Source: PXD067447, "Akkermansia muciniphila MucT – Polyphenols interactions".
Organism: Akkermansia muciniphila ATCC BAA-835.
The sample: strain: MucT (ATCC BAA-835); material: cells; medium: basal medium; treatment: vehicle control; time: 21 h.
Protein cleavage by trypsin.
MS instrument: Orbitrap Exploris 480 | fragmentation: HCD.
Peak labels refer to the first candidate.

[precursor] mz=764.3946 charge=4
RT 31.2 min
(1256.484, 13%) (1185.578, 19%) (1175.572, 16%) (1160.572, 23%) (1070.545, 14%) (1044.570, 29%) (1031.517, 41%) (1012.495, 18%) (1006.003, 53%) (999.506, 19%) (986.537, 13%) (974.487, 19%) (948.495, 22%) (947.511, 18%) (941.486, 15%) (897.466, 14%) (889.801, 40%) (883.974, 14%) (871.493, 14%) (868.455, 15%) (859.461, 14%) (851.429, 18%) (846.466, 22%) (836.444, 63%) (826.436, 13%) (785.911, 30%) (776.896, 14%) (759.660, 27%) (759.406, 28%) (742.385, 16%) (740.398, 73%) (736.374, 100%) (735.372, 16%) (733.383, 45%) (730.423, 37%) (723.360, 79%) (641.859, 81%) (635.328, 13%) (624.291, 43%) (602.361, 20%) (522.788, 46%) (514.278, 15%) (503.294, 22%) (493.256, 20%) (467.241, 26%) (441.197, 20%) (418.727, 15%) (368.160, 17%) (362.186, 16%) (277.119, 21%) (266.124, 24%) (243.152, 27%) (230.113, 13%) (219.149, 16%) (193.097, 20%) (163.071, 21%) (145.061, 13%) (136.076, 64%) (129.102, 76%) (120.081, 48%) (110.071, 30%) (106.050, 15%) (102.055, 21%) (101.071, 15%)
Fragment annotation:
- 106.05: y1 +S
- 163.07: y2 +G
- 733.38: y7
- 846.47: y8 +L
- 947.51: y9 +T
- 1044.57: y10 +P
- 522.79: y10++
- 266.12: b2 +HQ
- 493.26: b5 +GGI
- 624.29: b6 +M
- 723.36: b7 +V
- 362.19: b7++
- 836.44: b8 +L
- 418.73: b8++
- 999.51: b9 +Y
- 1070.55: b10 +A
- 1185.58: b11 +D
- 742.39: b14++ +GKI
- 785.91: b15++ +S
- 883.97: b17++ +PV
- 948.50: b18++ +E
- 1006.00: b19++ +D
- 145.06: y2-H2O
- 514.28: y10-NH3++
- 776.90: b15-H2O++
- 230.11: internal-TQ
- 441.20: internal-PVED
- 101.07: imm(Q)
- 102.06: imm(E)
- 110.07: imm(H)
- 136.08: imm(Y)
Sequence: HQGGIMVLYADGKISPVEDPTLNKVTQGS (prob. 99%)
Modified residues: none | Chemical formula: C133H216N36O44S | Theoretical neutral mass: 3053.5492 Da | Mass error: +0.0 ppm | Explained intensity: 47% | Bonds covered: 18 of 28 | Protein: Prepilin-type N-terminal cleavage/methylation domain-containing protein (Amuc_0563, B2UPC3) | Residues: 199-227 | Protein's organism: Akkermansia muciniphila | Measured neutral mass: 3053.549 Da